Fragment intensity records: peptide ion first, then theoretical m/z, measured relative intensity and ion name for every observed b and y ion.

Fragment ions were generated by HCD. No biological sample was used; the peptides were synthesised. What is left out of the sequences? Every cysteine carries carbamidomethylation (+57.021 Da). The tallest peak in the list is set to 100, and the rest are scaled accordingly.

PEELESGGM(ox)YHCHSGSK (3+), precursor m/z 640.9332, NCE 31
147.113;10(y_1) 227.103;96(b_2) 234.145;7(y_2) 291.166;12(y_3) 356.145;60(b_3)
378.198;19(y_4) 406.677;6(y_7^2+) 469.229;17(b_4) 488.209;4(y_8^2+) 515.257;12(y_5)
590.237;9(y_10^2+) 598.272;11(b_5) 618.748;25(y_11^2+) 623.756;6(b_11^2+) 662.264;66(y_12^2+)
675.288;23(y_6) 685.304;5(b_6) 726.785;55(y_13^2+) 742.325;2(b_7) 772.301;2(b_13^2+)
783.327;54(y_14^2+) 799.347;5(b_8) 812.347;18(y_7) 847.849;100(y_15^2+) 887.843;2(b_16^2+)
912.370;63(y_16^2+) 975.410;13(y_8) 1236.488;6(y_11) 1323.521;7(y_12)

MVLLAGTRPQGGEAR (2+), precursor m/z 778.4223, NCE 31
175.119;36(y_1) 231.116;39(b_2) 246.156;100(y_2) 344.200;38(b_3) 435.731;3(y_8^2+)
457.284;11(b_4) 486.254;3(y_9^2+) 489.242;3(y_5) 514.765;4(y_10^2+) 528.321;4(b_5)
550.284;3(y_11^2+) 606.826;4(y_12^2+) 663.368;8(y_13^2+) 714.353;35(y_7) 842.492;13(b_8)
1028.523;4(y_10) 1310.688;50(b_13) 1381.726;11(b_14)

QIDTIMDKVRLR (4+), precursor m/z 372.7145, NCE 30
175.119;8(y_1) 242.150;100(b_2) 272.190;1(y_4^2+) 288.203;2(y_2) 306.517;2(y_7^3+)
336.237;29(y_5^2+) 344.211;2(y_8^3+) 393.751;22(y_6^2+) 458.225;2(b_4) 459.271;75(y_7^2+)
515.813;23(y_8^2+) 566.337;5(y_9^2+) 623.850;6(y_10^2+)

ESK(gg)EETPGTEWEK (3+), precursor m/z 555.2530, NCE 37
147.113;26(y_1) 276.155;18(y_2) 423.703;68(y_7^2+) 459.220;11(b_3) 462.235;43(y_3)
588.262;5(b_4) 591.277;15(y_4) 692.325;26(y_5) 717.305;5(b_5) 749.346;76(y_6)
846.399;100(y_7) 947.447;4(y_8)

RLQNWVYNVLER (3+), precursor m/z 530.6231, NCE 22
175.119;3(y_1) 270.192;1(b_2) 304.162;4(y_2) 315.682;2(y_5^2+) 349.690;36(b_5^2+)
397.214;18(y_6^2+) 398.251;4(b_3) 399.224;16(b_6^2+) 417.246;26(y_3) 446.748;2(y_7^2+)
480.756;4(b_7^2+) 512.294;22(b_4) 516.314;13(y_4) 537.778;4(b_8^2+) 587.312;10(b_9^2+)
630.357;32(y_5) 698.373;52(b_5) 793.420;100(y_6) 797.442;37(b_6) 892.489;13(y_7)
960.505;7(b_7) 1074.548;5(b_8)

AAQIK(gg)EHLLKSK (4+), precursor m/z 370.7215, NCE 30
143.081;77(b_2) 147.113;43(y_1) 234.145;100(y_2) 271.140;33(b_3) 294.708;12(y_5^2+)
362.240;50(y_3) 363.237;20(y_6^2+) 416.247;42(b_10^3+) 427.758;19(y_7^2+) 475.324;84(y_4)
548.827;60(y_8^2+) 588.408;57(y_5) 605.369;69(y_9^2+) 623.867;8(b_10^2+) 725.467;32(y_6)
854.509;25(y_7)

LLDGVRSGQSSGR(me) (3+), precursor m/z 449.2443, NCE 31
189.135;2(y_1) 227.175;4(b_2) 420.220;2(y_4) 424.720;2(y_8^2+) 474.254;2(y_9^2+)
502.765;64(y_10^2+) 560.279;100(y_11^2+) 605.300;2(y_6) 616.821;39(y_12^2+) 692.332;4(y_7)

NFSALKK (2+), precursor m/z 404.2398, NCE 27
147.113;9(y_1) 262.119;19(b_2) 273.684;1(y_5^2+) 275.208;10(y_2) 347.218;15(y_6^2+)
349.151;3(b_3) 388.292;6(y_3) 420.188;1(b_4) 459.329;16(y_4) 546.361;100(y_5)
693.429;23(y_6)

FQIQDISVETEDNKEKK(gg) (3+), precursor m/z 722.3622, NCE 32
261.156;23(y_1) 276.134;100(b_2) 380.719;2(y_5^2+) 389.251;15(y_2) 438.233;1(y_6^2+)
502.754;1(y_7^2+) 518.293;11(y_3) 553.278;9(y_8^2+) 617.799;10(y_9^2+) 632.304;3(b_5)
646.388;9(y_4) 667.333;13(y_10^2+) 710.849;25(y_11^2+) 760.431;18(y_5) 767.391;17(y_12^2+)
824.905;18(y_13^2+) 832.420;1(b_7) 875.458;14(y_6) 888.934;15(y_14^2+) 945.476;19(y_15^2+)
1004.501;12(y_7) 1105.548;26(y_8) 1234.591;28(y_9) 1333.659;9(y_10) 1420.691;23(y_11)
1533.776;3(y_12) 1648.802;5(y_13)

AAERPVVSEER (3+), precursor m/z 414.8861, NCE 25
143.081;12(b_2) 175.119;4(y_1) 260.622;4(y_4^2+) 263.143;7(b_5^2+) 304.162;15(y_2)
310.156;2(y_5^2+) 312.677;5(b_6^2+) 362.211;3(b_7^2+) 408.217;1(y_7^2+) 428.225;3(b_4)
433.204;8(y_3) 486.267;11(y_8^2+) 520.236;54(y_4) 550.788;100(y_9^2+) 586.307;73(y_10^2+)
619.305;13(y_5) 624.346;35(b_6) 723.415;6(b_7) 815.426;4(y_7)

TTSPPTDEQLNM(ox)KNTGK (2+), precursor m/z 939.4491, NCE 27
204.134;3(y_2) 305.182;4(y_3) 419.225;5(y_4) 547.320;4(y_5) 700.315;3(b_7)
746.359;4(y_13^2+) 794.885;100(y_14^2+) 808.398;4(y_7) 838.401;32(y_15^2+) 921.482;1(y_8)
1049.541;3(y_9) 1178.583;4(y_10) 1293.610;4(y_11) 1491.711;8(y_13) 1588.764;4(y_14)

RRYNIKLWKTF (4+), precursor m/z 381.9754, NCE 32
157.108;3(b_2^2+) 166.086;30(y_1) 238.640;2(b_3^2+) 267.134;8(y_2) 295.662;47(b_4^2+)
313.210;1(b_2) 315.531;15(b_7^3+) 347.700;1(y_5^2+) 352.204;11(b_5^2+) 377.558;5(b_8^3+)
395.229;16(y_3) 416.251;100(b_6^2+) 420.256;36(b_9^3+) 453.938;10(b_10^3+) 472.793;17(b_7^2+)
476.273;1(b_3) 565.833;24(b_8^2+) 581.308;7(y_4) 590.316;4(b_4) 629.880;6(b_9^2+)
694.392;1(y_5) 703.400;4(b_5) 831.495;2(b_6) 944.579;1(b_7)

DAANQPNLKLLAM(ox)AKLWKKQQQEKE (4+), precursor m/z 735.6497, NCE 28
148.060;12(y_1) 187.071;50(b_2) 258.108;25(b_3) 814.130;100(y_20^3+) 881.469;12(y_14^2+)
894.830;25(y_22^3+) 918.509;62(y_23^3+)

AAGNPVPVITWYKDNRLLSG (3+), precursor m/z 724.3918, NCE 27
143.081;15(b_2) 200.103;6(b_3) 314.146;15(b_4) 510.267;2(b_6) 626.328;2(y_10^2+)
659.383;4(y_6) 676.852;2(y_11^2+) 733.394;5(y_12^2+) 774.410;3(y_7) 782.928;2(y_13^2+)
831.454;100(y_14^2+) 880.988;9(y_15^2+) 902.505;4(y_8) 929.515;74(y_16^2+) 986.536;3(y_17^2+)
1015.047;11(y_18^2+) 1065.569;3(y_9) 1251.648;4(y_10) 1352.696;4(y_11) 1661.901;4(y_14)